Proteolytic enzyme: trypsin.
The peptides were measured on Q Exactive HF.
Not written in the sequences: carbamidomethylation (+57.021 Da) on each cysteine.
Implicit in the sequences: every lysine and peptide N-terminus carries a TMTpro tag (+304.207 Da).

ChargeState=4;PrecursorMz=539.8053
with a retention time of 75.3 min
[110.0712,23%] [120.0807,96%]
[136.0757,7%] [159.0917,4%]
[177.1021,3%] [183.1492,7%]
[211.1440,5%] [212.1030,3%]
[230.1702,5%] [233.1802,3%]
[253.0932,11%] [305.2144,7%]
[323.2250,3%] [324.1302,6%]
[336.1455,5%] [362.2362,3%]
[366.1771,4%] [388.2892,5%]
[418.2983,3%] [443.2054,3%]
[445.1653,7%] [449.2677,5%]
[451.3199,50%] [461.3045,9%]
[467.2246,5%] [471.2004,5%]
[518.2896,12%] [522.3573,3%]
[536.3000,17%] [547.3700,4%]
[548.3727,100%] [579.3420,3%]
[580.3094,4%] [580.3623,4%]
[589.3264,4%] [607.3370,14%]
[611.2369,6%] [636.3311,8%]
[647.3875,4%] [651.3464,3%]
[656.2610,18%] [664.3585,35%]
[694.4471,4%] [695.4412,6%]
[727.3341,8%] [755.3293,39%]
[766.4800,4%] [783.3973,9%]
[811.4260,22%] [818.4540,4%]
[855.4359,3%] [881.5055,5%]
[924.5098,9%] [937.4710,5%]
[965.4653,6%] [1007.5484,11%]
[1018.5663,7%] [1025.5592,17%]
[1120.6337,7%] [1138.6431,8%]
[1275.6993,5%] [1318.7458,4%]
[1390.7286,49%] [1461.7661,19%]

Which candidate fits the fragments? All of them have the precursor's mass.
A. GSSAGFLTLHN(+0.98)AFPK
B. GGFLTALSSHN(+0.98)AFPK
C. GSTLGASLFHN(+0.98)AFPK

The answer is A. How many b and y ions does each candidate match? 18 for A, 11 for B and 13 for C.

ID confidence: confident, 99%
Peak assignments: 451.3199 is y1 +K, 548.3727 is y2 +P, 695.4412 is y3 +F, 766.4800 is y4 +A, 881.5055 is y5 +N(+0.98), 1018.5663 is y6 +H, 362.2362 is b1 +G, 449.2677 is b2 +S, 536.3000 is b3 +S, 607.3370 is b4 +A, 664.3585 is b5 +G, 811.4260 is b6 +F, 924.5098 is b7 +L, 1025.5592 is b8 +T, 1138.6431 is b9 +L, 1275.6993 is b10 +H, 1390.7286 is b11 +N(+0.98), 1461.7661 is b12 +A, 518.2896 is b3-H2O, 589.3264 is b4-H2O, 1007.5484 is b8-H2O, 1120.6337 is b9-H2O, 579.3420 is a4, 253.0932 is internal-HN(+0.98), 324.1302 is internal-HN(+0.98)A, 366.1771 is internal-LHN(+0.98), 467.2246 is internal-TLHN(+0.98), 471.2004 is internal-HN(+0.98)AF, 110.0712 is imm(H), 120.0807 is imm(F), 305.2144 is intact tag